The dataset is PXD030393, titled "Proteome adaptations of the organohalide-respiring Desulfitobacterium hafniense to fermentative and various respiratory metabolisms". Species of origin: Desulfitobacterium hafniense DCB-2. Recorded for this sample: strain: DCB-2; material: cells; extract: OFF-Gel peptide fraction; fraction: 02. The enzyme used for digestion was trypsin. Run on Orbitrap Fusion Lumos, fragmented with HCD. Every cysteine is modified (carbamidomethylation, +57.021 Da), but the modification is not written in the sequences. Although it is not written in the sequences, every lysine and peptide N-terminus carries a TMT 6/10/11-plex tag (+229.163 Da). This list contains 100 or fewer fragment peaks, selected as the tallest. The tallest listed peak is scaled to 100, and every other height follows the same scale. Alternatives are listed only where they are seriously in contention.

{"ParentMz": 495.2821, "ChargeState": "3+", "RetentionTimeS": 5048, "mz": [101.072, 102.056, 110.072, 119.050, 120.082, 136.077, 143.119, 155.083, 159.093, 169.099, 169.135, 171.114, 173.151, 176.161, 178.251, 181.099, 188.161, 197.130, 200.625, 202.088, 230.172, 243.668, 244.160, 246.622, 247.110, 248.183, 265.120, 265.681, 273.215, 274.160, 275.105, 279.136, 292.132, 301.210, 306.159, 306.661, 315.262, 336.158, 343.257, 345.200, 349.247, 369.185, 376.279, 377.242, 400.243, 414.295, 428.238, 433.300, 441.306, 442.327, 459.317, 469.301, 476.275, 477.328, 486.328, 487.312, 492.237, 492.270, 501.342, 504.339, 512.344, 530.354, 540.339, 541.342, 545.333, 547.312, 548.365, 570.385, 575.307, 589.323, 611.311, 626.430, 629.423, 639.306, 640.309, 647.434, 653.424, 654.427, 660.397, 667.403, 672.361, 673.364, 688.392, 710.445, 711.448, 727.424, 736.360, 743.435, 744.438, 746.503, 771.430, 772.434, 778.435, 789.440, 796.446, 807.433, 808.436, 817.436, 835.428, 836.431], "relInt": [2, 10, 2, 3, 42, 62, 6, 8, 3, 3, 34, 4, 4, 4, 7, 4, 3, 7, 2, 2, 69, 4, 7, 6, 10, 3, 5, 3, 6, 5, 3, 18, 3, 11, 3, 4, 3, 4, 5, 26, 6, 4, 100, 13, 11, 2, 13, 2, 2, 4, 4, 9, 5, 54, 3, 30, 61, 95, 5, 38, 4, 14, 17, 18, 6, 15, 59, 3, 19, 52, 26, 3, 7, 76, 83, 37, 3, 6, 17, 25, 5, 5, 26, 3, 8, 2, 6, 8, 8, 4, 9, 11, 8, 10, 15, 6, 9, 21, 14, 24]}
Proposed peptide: FDPVEYQK, confident
Calculated mass: 1482.8124 Da; Precursor error: +8.1 ppm; Explained intensity: 42%; Protein's organism: Desulfitobacterium hafniense; Residues the ladder does not order: none
Marked peaks: y1 (376.279); b2 (492.270); whole tag (230.172); Y immonium (136.077); b3 (589.323); F immonium (120.082); y2 (504.339); y2-NH3 (487.312); b4 (688.392); y3 (667.403); b5 (817.436); a4 (660.397); y4 (796.446); b1 (377.242); a5 (789.440); E immonium (102.056); y4-H2O (778.435); y2-NH3++ (244.160); a1 (349.247); y2-H2O (486.328); Q immonium (101.072)
Another precursor seems to contribute: DM(ox)FPVVATK/3 at m/z 494.62, with y2 (477.328); b2 (492.237); y3 (548.365); b3 (639.306); y4 (647.434); b4 (736.360); y5 (746.503); b5 (835.428)